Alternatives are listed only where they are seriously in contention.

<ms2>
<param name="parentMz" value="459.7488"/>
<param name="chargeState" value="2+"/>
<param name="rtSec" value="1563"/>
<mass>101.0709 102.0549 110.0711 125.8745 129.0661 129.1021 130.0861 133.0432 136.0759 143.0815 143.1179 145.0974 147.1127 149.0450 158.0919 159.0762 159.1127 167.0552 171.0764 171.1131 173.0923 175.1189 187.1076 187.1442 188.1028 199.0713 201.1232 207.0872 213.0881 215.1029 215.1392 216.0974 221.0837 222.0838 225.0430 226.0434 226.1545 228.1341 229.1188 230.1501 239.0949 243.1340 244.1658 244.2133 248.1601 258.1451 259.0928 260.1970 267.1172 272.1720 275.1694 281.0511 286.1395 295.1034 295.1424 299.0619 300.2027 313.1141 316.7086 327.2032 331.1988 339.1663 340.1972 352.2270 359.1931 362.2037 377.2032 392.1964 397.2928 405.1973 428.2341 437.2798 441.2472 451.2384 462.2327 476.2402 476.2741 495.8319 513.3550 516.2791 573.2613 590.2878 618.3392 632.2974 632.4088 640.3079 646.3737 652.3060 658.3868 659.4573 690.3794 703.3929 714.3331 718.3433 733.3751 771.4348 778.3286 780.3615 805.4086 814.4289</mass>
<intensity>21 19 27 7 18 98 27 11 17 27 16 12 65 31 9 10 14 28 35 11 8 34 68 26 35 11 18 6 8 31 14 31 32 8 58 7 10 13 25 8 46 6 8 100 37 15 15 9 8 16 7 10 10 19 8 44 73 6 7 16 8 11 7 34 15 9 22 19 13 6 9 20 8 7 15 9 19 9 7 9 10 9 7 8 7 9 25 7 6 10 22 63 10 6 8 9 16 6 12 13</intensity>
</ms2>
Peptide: NTGGLVETK
Probability correct: 99%
Elemental formula: C38H67N11O15; Mass error: +1.3 ppm; Share of listed intensity explained: 25%; Bond coverage: 6 of 8; Protein: WW domain-containing protein (EHI_068340, C4LU27); Species: Entamoeba histolytica; Residues the ladder does not order: N1-T2, G4-L5
Assigned peaks: y1 = 147.1127 | y2 = 248.1601 | y3 = 377.2032 | y4 = 476.2741 | y6 = 646.3737 | y7 = 703.3929 | b2 = 216.0974 | y1-H2O = 129.1021 | y1-NH3 = 130.0861 | y2-H2O = 230.1501 | y3-H2O = 359.1931 | b2-NH3 = 199.0713 | b4-NH3 = 313.1141 | a2 = 188.1028 | prec-NH3++ = 451.2384 | immonium E = 102.0549

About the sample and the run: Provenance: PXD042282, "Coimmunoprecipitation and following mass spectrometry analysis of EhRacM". The specimen is from Entamoeba histolytica HM-1:IMSS. The sample: strain: HM-1:IMSS; material: trophozoites; genotype: HA-EhRacM overexpression; treatment: DSP crosslinking; medium: BIS medium; extract: anti-HA co-immunoprecipitation eluate. Proteolysis: trypsin. These spectra were measured on Orbitrap Fusion Lumos.